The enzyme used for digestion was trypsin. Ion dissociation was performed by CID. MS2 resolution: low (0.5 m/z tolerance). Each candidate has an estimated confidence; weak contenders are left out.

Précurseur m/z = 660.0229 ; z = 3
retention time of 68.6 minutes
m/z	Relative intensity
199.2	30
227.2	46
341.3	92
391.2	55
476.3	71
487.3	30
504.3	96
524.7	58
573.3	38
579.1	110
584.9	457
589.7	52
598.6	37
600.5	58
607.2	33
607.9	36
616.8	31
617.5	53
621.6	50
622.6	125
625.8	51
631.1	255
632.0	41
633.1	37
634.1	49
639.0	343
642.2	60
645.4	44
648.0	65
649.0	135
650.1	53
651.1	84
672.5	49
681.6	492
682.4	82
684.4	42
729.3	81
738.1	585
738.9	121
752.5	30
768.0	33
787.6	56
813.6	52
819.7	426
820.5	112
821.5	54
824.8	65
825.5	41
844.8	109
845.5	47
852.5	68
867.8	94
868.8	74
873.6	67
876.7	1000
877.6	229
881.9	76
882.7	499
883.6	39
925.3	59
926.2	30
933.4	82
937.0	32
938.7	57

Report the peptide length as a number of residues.
The peptide has 17 residues.

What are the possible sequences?
#1 LLNYITPDKVHVM(ox)YAGK (99%)

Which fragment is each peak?
199.2 [a2], 227.2 [b2], 341.3 [b3], 504.3 [b4], 584.9 [y15^3], 617.5 [b5], 622.6 [y16^3 or y11-17^2], 631.1 [y11^2], 639.0 [b11-18^2], 648.0 [b11^2], 681.6 [y12^2], 684.4 [y6], 729.3 [y13-18^2 or y13-17^2], 738.1 [y13^2], 819.7 [y14^2], 852.5 [b14^2], 867.8 [y15-18^2 or y15-17^2], 876.7 [y15^2], 933.4 [y16^2]

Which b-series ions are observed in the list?
b2, b3, b4, b5, b11 and b14.